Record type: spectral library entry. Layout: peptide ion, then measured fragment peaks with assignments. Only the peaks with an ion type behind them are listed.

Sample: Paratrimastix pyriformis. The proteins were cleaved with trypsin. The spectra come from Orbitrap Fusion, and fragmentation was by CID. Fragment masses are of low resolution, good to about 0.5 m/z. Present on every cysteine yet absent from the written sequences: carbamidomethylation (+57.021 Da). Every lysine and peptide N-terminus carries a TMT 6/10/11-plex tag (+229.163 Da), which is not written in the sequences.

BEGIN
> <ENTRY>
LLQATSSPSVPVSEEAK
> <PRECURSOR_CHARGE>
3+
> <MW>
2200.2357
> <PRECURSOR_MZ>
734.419
m/z Int. assignment
376.3 0.128 y1
447.3 0.124 y2
494.8 0.880 y7(2+)
544.3 0.058 y8(2+)
548.8 0.091 b9-18(2+)
576.3 0.111 y3
578.9 0.068 y9-18(2+)
598.4 0.602 b10-18(2+)
607.3 0.215 b10(2+)
636.4 0.133 y10(2+)
705.4 0.133 y4
706.3 0.037 y4 M+1
792.5 0.117 y5
877.9 0.052 b15(2+)
913.5 0.126 b16(2+) or b7-17
930.6 0.239 b7
970.5 0.032 y7-18
988.8 1.000 y7
1114.7 0.040 b9
1213.8 0.264 b10
1215.0 0.046 b10 M+1
END
Assignment confidence: confident, 99%

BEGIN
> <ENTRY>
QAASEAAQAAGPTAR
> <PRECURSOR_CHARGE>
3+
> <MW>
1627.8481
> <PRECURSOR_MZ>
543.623
m/z Int. assignment
394.5 0.168 b6(2+)
430.0 0.309 b7(2+)
444.4 0.176 y4
445.4 0.051 y4 M+1
494.0 0.166 b8(2+)
501.4 0.407 y5
502.3 0.134 y5 M+1
529.6 1.000 b9(2+)
565.1 0.605 b10(2+) or y12(2+)
572.3 0.276 y6
573.3 0.098 y6 M+1
593.2 0.125 b11(2+)
643.3 0.104 y7
644.4 0.039 y7 M+1
716.4 0.038 b5
717.5 0.012 b5 M+1
771.4 0.048 y8
772.6 0.022 y8 M+1
787.4 0.049 b6
788.6 0.021 b6 M+1
858.5 0.039 b7
859.6 0.017 b7 M+1
END
Assignment confidence: confident, 99%

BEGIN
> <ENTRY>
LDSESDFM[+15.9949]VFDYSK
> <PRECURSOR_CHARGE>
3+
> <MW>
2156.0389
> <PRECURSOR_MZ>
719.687
m/z Int. assignment
376.3 0.576 y1
463.3 0.965 y2
464.4 0.061 y2 M+1
512.3 0.080 b7(2+)
567.7 0.049 y7(2+)
576.9 0.099 b8-18(2+)
585.7 0.729 b8(2+)
608.3 0.050 y3-18
626.4 0.444 y3
635.2 0.981 b9(2+)
674.3 0.089 b4
698.8 0.083 y9(2+)
708.7 0.625 b10(2+)
741.4 0.398 y4
761.4 0.042 b5
766.4 0.524 b11(2+)
848.0 1.000 b12(2+)
876.5 0.133 b6
882.5 0.107 b13-18(2+)
888.4 0.356 y5
891.5 0.941 b13(2+)
1023.6 0.137 b7
1170.5 0.230 b8
1269.7 0.231 b9
1531.7 0.043 b11
END
Assignment confidence: confident, 99%

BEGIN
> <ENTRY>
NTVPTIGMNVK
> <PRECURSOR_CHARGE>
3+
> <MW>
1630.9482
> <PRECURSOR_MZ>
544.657
m/z Int. assignment
376.3 0.703 y1
377.3 0.071 y1 M+1
389.3 0.064 y5(2+)
419.4 0.161 b6-18(2+)
456.8 0.253 b7(2+)
475.4 0.196 y2
522.3 0.144 b8(2+)
538.7 0.090 parent-18(3+)
579.3 0.083 b9(2+)
589.4 0.222 y3
628.9 1.000 b10(2+)
742.3 0.084 b5
743.5 0.022 b5 M+1
777.5 0.086 y5
855.5 0.096 b6
856.5 0.042 b6 M+1
912.6 0.106 b7
END
Assignment confidence: confident, 99%

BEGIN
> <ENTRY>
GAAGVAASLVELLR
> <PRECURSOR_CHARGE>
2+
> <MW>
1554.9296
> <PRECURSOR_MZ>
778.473
m/z Int. assignment
287.3 0.297 b1
330.4 0.315 a2
358.3 0.421 b2
401.4 0.528 y3 or a3
429.2 0.470 b3
486.2 0.608 b4
530.3 0.127 y4
585.3 0.836 b5
629.4 0.168 y5
656.3 0.573 b6
727.4 0.507 b7
769.5 0.661 parent-18(2+)
814.5 0.405 b8
829.4 0.315 y7
900.5 0.498 y8
909.5 0.272 b9-18
927.6 0.301 b9
971.7 0.907 y9
1026.6 0.457 b10
1070.7 0.239 y10
1127.7 1.000 y11
1155.7 0.708 b11
1156.8 0.124 b11 M+1
1198.8 0.623 y12
1268.8 0.376 b12
1269.8 0.378 y13
1382.1 0.334 b13
1383.2 0.095 b13 M+1
END
Assignment confidence: confident, 99%